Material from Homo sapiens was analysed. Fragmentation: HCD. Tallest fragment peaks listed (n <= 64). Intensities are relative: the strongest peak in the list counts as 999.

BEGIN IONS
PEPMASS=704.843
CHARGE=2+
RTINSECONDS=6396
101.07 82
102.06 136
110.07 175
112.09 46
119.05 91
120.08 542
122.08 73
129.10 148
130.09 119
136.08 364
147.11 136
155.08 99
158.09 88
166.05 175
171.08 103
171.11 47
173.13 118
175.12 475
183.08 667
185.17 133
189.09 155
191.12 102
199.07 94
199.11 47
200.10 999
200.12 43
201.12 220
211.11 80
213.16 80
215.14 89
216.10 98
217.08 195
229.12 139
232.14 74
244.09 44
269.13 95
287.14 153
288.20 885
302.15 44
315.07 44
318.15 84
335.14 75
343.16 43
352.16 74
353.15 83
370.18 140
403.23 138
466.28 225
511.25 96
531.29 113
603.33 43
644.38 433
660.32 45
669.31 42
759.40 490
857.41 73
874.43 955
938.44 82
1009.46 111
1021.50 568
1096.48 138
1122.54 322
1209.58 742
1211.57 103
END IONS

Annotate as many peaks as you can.
imm Q: 101.07
imm R-NH3: 112.09
imm F: 120.08
y(1)-NH3: 158.09
int(ST-H2O): 171.08
y(1): 175.12
b(2)-NH3: 183.08
int(ST): 189.09
b(2): 200.10
int(DL-CO): 201.12
int(QS): 216.10
int(DL): 229.12
int(QD): 244.09
b(3)-H2O: 269.13
b(3): 287.14
y(2): 288.20
b(4)-H2O: 370.18
y(3): 403.23
y(8)²⁺: 511.25
y(4): 531.29
y(5): 644.38
y(11)-H2O²⁺: 660.32
y(6): 759.40
y(7)-NH3: 857.41
y(7): 874.43
y(8): 1021.50
y(9): 1122.54
y(10): 1209.58

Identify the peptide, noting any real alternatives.
AQSTFN[+0.9840]DLQDLR - 0.99

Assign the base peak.
The signal at m/z 200.10 corresponds to b(2), namely the first 2 residues (AQ), charge 1+.

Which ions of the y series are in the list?
y1, y2, y3, y4, y5, y6, y7, y8, y9 and y10.

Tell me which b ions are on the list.
b2 and b3.